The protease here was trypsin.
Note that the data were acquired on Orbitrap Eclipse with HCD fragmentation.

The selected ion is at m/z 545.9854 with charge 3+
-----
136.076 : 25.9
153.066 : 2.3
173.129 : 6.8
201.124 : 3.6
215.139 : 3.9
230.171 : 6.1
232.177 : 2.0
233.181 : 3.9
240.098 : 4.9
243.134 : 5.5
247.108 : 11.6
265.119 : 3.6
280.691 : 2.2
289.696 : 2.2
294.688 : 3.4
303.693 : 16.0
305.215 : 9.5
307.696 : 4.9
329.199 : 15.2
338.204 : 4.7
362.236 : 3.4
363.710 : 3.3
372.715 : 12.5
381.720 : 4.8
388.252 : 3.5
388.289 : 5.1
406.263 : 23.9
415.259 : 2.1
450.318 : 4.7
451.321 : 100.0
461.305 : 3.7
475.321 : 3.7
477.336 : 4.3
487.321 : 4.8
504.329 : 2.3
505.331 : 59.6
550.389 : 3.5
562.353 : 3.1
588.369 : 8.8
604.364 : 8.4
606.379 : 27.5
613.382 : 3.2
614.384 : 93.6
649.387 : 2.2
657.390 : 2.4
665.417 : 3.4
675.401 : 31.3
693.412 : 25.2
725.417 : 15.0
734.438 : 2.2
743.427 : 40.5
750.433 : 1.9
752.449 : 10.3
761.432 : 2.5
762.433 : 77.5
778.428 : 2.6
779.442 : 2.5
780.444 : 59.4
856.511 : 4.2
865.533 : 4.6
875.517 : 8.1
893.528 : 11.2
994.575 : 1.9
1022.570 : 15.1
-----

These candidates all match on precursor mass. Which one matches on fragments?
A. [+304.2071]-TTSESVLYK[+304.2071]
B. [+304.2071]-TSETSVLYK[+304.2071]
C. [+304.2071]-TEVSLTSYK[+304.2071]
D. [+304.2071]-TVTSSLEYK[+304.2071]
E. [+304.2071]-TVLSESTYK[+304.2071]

D = [+304.2071]-TVTSSLEYK[+304.2071]. The counts of b and y ions that match are 5 for A, 5 for B, 5 for C, 12 for D and 6 for E.

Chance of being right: 99%
Ion assignments:
| m/z | ion |
|---|---|
| 136.076 | imm(Y) |
| 173.129 | int. VT-28 |
| 201.124 | int. VT |
| 215.139 | int. LE-28 |
| 243.134 | int. LE |
| 305.215 | tag ion |
| 307.696 | y2^2+ |
| 406.263 | b1 |
| 451.321 | y1 |
| 477.336 | a2 |
| 487.321 | b2-18 |
| 505.331 | b2 |
| 588.369 | b3-18 |
| 606.379 | b3 |
| 614.384 | y2 |
| 665.417 | a4 |
| 675.401 | b4-18 |
| 693.412 | b4 |
| 725.417 | y3-18 |
| 743.427 | y3 |
| 752.449 | a5 |
| 762.433 | b5-18 |
| 780.444 | b5 |
| 856.511 | y4 |
| 865.533 | a6 |
| 875.517 | b6-18 |
| 893.528 | b6 |
| 994.575 | a7 |
| 1022.570 | b7 |